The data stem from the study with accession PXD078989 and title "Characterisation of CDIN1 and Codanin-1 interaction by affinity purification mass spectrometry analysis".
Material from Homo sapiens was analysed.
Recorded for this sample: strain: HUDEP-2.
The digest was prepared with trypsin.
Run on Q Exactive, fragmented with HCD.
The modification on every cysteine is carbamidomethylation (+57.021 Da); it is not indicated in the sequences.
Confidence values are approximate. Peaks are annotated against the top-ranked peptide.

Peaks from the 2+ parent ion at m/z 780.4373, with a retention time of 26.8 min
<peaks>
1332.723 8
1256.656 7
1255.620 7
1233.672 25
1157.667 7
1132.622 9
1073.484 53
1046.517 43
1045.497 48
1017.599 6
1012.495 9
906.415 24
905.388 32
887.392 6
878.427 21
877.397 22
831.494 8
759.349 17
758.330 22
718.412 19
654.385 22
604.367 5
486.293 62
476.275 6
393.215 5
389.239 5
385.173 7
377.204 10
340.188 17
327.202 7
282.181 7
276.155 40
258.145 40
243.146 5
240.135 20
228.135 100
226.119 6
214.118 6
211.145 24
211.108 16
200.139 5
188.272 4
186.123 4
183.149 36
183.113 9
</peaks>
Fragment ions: 200.139 [a(2)+], 211.108 [b(2)-NH3+], 228.135 [b(2)+], 258.145 [y(2)-H2O+], 276.155 [y(2)+], 327.202 [b(3)+], 377.204 [y(3)+], 476.275 [y(4)+], 604.367 [y(5)+], 718.412 [y(6)+], 831.494 [y(7)+], 1017.599 [y(9)+], 1132.622 [y(10)+], 1233.672 [y(11)+], 1332.723 [y(12)+]
Putative peptide: LNVTDSVINKVTEK (almost certain, 99%)
Modifications: none; Elemental formula: C67H118N18O24; Calculated monoisotopic mass: 1558.8566 Da; Precursor error: +2.2 ppm; Cleavages seen: 10 of 13; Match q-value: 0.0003; Species: Homo sapiens; Neutral mass: 1558.860 Da